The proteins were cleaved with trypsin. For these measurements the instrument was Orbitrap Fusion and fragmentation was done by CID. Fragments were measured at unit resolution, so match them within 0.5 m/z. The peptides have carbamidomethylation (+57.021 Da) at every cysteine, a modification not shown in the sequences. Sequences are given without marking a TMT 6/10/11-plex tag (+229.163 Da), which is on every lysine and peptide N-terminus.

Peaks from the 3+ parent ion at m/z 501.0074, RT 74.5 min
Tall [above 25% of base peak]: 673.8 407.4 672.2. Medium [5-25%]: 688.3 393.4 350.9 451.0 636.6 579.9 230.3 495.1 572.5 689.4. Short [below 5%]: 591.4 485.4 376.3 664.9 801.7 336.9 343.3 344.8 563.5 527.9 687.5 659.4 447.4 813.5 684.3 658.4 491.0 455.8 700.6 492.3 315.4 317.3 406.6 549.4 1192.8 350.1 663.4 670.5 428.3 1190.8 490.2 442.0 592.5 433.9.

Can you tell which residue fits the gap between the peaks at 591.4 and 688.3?
Observed 96.9, residue mass 97.1, matched to proline (P).

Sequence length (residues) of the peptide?
8 residues.

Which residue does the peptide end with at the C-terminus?
K, lysine.

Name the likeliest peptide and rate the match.
LKLPSGAK
Estimated confidence: 0.99

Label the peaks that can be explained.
{"407.4": "b3++", "688.3": "y5", "350.9": "b2++", "579.9": "y7++", "495.1": "p-H2O+++", "689.4": "y5 isotope", "591.4": "y4", "376.3": "y1", "801.7": "y6", "343.3": "b1", "344.8": "y5++", "563.5": "b7++", "527.9": "b6++", "592.5": "y4 isotope"}

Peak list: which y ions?
y1, y4, y5, y6 and y7.

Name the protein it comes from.
60S ribosomal protein L8-3 (PAPYR_2809, A0ABQ8UP62), residues 641 to 648.

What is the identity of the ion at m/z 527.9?
The peak at m/z 527.9 belongs to b6++, i.e. the first 6 residues (LKLPSG), charge 2+.